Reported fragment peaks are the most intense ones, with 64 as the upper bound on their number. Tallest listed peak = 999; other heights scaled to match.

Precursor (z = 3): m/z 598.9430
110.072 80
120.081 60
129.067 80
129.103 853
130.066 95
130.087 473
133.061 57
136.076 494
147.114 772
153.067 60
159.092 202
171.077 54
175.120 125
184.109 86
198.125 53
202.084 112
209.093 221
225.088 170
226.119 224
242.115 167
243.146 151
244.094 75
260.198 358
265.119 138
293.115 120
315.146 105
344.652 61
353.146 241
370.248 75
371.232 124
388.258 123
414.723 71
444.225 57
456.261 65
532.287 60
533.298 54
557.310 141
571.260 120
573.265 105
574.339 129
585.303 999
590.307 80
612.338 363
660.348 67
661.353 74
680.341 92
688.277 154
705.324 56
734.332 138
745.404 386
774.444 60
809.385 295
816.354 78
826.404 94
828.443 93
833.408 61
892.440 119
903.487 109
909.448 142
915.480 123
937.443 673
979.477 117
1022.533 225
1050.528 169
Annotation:
129.103 → y1-H2O
147.114 → y1
130.087 → y1-NH3
745.404 → y6
260.198 → y2
226.119 → b2-NH3
159.092 → immonium W
243.146 → b2
557.310 → y4-NH3
574.339 → y4
371.232 → y3-NH3
388.258 → y3
915.480 → y8-CH4SO
892.440 → y7
979.477 → y8
573.265 → b5
828.443 → y7-CH4SO
816.354 → b7
370.248 → y3-H2O
344.652 → b6++
444.225 → b4
Proposed sequence: NKSNEDQSM[Oxidation]GNWQIK, probability 0.99
Mods: oxidation on M9
Elemental formula: C73H115N23O28S
Calculated monoisotopic mass: 1793.8003 Da
Matched intensity: 41%
Backbone bonds with an ion: 11 of 14
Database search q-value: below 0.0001
Protein's organism: Homo sapiens

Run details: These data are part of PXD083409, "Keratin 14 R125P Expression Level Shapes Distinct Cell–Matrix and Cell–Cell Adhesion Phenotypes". Derived from Homo sapiens. The peptides come from proteins digested with trypsin. Acquisition instrument: Q Exactive HF.